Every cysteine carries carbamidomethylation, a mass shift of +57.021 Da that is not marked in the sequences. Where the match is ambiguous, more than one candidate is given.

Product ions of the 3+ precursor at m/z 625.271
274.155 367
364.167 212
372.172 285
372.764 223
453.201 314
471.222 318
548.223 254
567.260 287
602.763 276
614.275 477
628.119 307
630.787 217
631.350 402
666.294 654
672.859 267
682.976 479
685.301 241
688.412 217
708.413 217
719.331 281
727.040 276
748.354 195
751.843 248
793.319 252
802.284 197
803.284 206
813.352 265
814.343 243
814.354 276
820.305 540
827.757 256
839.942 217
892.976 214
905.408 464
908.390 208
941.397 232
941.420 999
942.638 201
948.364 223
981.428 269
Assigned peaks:
y_5: 666.294
b_6-H2O: 802.284
b_6-NH3: 803.284
y_6: 813.352
y_6 isotope: 814.354
b_6: 820.305
y_7: 941.420
Candidates, best first:
  ECRENMIQFWMDSK	high
Elemental formula: C79H120N22O25S3
Calculated mass: 1872.7957 Da
Share of listed intensity explained: 26%
Protein match: Nop domain-containing protein (NEF87_002250, A0ABY6HRD7)
Protein positions: 96-109
Taxon: Candidatus Lokiarchaeum

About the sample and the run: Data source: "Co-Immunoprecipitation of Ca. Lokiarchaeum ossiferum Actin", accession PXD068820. The sample comes from Candidatus Lokiarchaeum ossiferum. Recorded for this sample: material: formaldehyde-crosslinked cell lysate; treatment: anti-Lokiactin antibody pull-down; extract: immunoprecipitation, on-bead digest. The peptides result from digestion with trypsin. The experiment used timsTOF HT as its mass spectrometer.